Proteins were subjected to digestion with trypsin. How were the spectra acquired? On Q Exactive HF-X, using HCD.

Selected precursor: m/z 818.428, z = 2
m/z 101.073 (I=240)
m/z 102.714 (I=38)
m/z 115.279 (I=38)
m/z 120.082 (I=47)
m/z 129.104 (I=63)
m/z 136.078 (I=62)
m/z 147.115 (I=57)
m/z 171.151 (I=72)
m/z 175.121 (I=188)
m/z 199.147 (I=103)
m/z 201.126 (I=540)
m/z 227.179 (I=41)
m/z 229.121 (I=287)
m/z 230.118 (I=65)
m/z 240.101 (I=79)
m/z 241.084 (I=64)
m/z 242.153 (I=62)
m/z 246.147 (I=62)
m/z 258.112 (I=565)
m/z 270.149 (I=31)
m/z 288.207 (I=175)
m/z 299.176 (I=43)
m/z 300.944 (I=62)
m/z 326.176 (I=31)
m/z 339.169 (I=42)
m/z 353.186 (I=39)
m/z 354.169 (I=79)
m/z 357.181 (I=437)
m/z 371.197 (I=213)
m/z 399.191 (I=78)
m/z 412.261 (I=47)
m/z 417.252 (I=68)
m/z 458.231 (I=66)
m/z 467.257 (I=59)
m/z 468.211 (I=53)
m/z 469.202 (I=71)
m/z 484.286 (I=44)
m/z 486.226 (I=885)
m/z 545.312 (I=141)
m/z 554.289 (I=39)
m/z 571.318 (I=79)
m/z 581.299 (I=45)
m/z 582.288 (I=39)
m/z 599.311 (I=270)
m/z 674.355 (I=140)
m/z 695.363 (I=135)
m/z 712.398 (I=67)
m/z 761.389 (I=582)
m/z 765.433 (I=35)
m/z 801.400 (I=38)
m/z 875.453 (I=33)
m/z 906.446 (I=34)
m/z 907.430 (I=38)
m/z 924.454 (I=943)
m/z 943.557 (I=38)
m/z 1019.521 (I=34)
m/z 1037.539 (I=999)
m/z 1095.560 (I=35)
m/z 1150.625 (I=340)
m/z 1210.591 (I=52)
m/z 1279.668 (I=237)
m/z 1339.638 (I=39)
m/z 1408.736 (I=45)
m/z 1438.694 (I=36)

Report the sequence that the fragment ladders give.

Taking the precursor at m/z 818.428 with its charge of 2+, we get a neutral mass of 1634.841 Da.

Beginning at water plus a proton (19.018), read the y ions from the C-terminus:
y1 175.121: +156.103 = R
y2 288.207: +113.086 = L/I
y3 417.252: +129.045 = E
y4 545.312: +128.060 = Q
y5 674.355: +129.043 = E
y6 761.389: +87.034 = S
y7 924.454: +163.065 = Y
y8 1037.539: +113.085 = L/I
y9 1150.625: +113.086 = L/I
y10 1279.668: +129.043 = E
Remainder from the last y ion to MH+: 356.18 = a gap of unknown composition

The b ions, taken from the N-terminus, build up from a proton (1.007):
b2 229.121: +228.114 = possibly D + L/I, or E + V
b3 357.181: +128.060 = Q
b4 486.226: +129.045 = E
b5 599.311: +113.085 = L/I
b6 712.398: +113.087 = L/I

These singly charged ions give only part of the sequence: <228.114>QELLYSEQELR. L is written for L/I.

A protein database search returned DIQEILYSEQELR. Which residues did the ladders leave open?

228.114 = DI (calculated 228.111)
Whole peptide: calculated 1634.815 Da, measured 1634.841.

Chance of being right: 99%
Labelled peaks: immonium Q 101.07, immonium Y 136.08, y1 175.12, a2 201.13, IL internal 227.18, b2 229.12, QE-CO internal 230.12, QE-H2O internal 240.10, IQ internal 242.15, QE internal 258.11, y2 288.21, b3-H2O 339.17, IQE-H2O internal 353.19, b3 357.18, IQE internal 371.20, y3 417.25, a4 458.23, b4-H2O 468.21, b4-NH3 469.20, IQEI internal 484.29, b4 486.23, y4 545.31, a5 571.32, b5-H2O 581.30, b5-NH3 582.29, b5 599.31, y5 674.36, b6-NH3 695.36, b6 712.40, y6 761.39, y7-H2O 906.45, y7-NH3 907.43, y7 924.45, y8-H2O 1019.52, y8 1037.54, y9 1150.63, y10 1279.67